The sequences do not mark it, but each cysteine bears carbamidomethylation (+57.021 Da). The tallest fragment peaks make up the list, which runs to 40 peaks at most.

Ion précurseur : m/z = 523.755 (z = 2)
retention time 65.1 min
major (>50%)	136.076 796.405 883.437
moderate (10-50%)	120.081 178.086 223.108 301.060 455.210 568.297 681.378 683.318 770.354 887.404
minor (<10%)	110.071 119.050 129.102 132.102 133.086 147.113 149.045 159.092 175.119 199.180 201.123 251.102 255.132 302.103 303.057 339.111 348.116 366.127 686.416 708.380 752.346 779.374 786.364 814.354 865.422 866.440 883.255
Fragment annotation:
y1 +L: 132.102
y4 +AE[Cation:Na]T: 455.210
y5 +I: 568.297
y6 +I: 681.378
y7 +D: 796.405
y8 +S: 883.437
b2 +YS: 251.102
b3 +D: 366.127
b7: 814.354
y8-H2O: 865.422
b3-H2O: 348.116
a2: 223.108
a7: 786.364
imm Y: 136.076
Sequence: YSDIIAETL, carrying a sodium ion in place of a proton (+21.982 Da) at an undetermined site
Estimated confidence: high
Protein match: Oligomycin sensitivity conferral protein (409236, A0A7M7R5W9); Organism: Apis mellifera; Measured neutral mass: 1045.495 Da

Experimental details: Taxonomy: Apis mellifera. The peptides result from digestion with trypsin. Acquisition was done on Q Exactive.